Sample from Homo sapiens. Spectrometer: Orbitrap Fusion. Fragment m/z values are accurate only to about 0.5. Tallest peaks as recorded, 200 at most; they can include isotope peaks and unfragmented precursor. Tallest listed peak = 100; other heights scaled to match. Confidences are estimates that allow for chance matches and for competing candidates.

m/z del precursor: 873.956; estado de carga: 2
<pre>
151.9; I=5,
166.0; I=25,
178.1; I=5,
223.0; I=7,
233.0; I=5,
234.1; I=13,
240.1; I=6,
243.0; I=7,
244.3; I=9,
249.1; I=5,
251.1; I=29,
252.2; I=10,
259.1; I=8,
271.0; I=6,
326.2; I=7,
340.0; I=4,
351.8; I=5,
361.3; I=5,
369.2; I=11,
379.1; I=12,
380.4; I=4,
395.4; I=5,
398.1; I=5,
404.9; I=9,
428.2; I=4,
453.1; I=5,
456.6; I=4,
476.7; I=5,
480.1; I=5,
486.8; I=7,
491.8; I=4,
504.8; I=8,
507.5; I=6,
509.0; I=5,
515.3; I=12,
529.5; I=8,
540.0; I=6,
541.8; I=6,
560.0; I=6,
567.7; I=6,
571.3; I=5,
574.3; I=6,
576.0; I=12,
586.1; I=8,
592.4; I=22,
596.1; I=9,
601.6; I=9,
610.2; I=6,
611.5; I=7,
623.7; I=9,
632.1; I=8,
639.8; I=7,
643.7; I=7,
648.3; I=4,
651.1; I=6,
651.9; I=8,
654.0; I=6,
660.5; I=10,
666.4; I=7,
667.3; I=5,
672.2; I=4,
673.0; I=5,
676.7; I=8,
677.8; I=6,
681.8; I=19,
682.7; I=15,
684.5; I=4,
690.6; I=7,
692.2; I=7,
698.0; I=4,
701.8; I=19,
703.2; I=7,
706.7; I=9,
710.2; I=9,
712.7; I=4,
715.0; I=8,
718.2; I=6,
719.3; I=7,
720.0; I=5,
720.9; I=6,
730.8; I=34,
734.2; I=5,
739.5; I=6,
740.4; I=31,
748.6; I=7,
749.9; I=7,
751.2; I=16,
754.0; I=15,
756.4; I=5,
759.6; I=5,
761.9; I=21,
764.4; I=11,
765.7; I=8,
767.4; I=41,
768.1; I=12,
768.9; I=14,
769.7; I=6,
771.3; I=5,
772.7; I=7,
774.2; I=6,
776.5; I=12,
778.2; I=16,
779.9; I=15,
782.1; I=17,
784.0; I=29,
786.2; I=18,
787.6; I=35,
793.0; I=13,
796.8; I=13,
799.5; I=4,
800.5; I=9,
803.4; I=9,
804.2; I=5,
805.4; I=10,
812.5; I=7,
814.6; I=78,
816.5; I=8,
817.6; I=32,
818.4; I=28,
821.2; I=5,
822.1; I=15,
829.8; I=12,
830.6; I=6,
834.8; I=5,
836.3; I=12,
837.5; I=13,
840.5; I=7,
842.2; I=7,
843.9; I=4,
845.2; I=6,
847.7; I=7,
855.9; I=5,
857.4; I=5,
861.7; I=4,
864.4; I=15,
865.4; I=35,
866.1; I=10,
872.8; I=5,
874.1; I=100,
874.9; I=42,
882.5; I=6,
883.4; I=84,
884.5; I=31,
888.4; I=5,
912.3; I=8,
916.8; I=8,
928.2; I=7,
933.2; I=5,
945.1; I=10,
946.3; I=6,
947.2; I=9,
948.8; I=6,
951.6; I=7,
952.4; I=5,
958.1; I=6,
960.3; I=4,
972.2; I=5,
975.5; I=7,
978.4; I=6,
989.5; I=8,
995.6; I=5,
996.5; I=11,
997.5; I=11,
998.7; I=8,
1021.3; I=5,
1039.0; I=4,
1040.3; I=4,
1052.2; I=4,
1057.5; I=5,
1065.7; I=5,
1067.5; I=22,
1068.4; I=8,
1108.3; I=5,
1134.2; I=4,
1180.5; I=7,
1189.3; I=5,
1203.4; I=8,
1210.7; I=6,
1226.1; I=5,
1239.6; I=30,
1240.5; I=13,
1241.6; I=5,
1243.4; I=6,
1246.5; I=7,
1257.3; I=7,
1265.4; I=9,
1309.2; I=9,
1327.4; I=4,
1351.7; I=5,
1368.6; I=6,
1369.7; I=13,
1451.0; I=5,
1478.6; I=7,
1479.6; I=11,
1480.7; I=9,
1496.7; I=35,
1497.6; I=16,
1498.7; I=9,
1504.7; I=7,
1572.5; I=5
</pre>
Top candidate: IHQEGDALPGHSK[+8.0142]PSR[+10.0083] (99%)
Share of listed intensity explained: 21%
Bond coverage: 9 of 15
Taxon: Homo sapiens
Neutral mass: 1745.897 Da
Order not shown by the fragments: G5-D6, P9-H11, S12-K13, P14-R16
Fragment ions: {"223.0": "a2", "233.0": "b2-18", "251.1": "b2", "369.2": "y3", "379.1": "b3", "480.1": "a4", "574.3": "y5-18", "592.4": "y5", "734.2": "b7-17", "751.2": "b7", "817.6": "y15^2", "864.4": "b8", "883.4": "y8", "884.5": "y8 isotope", "978.4": "y9-18", "996.5": "y9", "1067.5": "y10", "1068.4": "y10 isotope", "1239.6": "y12", "1240.5": "y12 isotope", "1351.7": "y13-17", "1368.6": "y13", "1478.6": "y14-18", "1479.6": "y14-17", "1480.7": "y14-17 isotope", "1496.7": "y14", "1497.6": "y14 isotope"}